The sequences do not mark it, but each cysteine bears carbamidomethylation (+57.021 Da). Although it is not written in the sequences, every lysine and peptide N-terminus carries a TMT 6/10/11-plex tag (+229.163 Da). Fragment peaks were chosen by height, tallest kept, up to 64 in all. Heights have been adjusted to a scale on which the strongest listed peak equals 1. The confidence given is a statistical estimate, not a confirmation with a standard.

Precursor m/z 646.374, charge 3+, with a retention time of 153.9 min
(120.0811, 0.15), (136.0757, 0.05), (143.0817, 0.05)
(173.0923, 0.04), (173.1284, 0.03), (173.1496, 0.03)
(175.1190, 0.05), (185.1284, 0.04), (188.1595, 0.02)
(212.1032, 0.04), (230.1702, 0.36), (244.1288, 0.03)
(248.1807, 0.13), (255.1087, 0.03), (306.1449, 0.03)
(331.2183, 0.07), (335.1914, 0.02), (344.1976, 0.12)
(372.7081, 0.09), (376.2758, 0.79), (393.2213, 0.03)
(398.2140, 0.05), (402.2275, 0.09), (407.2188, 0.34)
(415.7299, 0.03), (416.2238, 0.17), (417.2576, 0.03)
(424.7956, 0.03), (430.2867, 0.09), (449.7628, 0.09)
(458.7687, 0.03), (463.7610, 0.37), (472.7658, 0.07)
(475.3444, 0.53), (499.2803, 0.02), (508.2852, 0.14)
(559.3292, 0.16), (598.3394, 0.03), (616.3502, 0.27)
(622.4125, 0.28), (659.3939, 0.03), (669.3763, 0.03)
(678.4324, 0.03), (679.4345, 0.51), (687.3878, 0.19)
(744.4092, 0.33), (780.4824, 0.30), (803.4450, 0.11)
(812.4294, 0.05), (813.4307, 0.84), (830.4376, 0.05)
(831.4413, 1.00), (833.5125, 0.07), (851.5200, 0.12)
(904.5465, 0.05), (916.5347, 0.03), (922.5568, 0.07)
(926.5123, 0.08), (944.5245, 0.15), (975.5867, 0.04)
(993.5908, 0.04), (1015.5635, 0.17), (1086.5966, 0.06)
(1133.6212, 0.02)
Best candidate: TVEGAGSIAAATGFVK (prob. 0.99)
Calculated monoisotopic mass: 1936.1035 Da
From protein: Alpha-synuclein (SNCA, P37840)
Taxon: Homo sapiens
Fragment annotation:
ion	m/z
y1	376.2758
y2	475.3444
y3	622.4125
y4	679.4345
y5	780.4824
y6	851.5200
y7	922.5568
y8	993.5908
b1	331.2183
b2	430.2867
b3	559.3292
b4	616.3502
b5	687.3878
b6	744.4092
b7	831.4413
b8	944.5245
b9	1015.5635
b10	1086.5966
y6-H2O	833.5125
y6-H2O 2+	417.2576
y7-H2O	904.5465
y8-H2O	975.5867
b4-H2O	598.3394
b5-H2O	669.3763
b7-H2O	813.4307
b8-H2O	926.5123
a5	659.3939
a7	803.4450
a8	916.5347
internal AA	143.0817
internal AT	173.0923
internal IA	185.1284
internal AAT	244.1288
internal TGF	306.1449
Imm-F	120.0811
whole tag	230.1702

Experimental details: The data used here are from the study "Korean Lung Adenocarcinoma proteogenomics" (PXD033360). Origin (species): Homo sapiens. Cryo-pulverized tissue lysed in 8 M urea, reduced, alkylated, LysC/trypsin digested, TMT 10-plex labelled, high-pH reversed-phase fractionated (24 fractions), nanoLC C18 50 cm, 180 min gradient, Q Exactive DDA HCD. Cleavage enzyme: trypsin. Instrument: Q Exactive, HCD.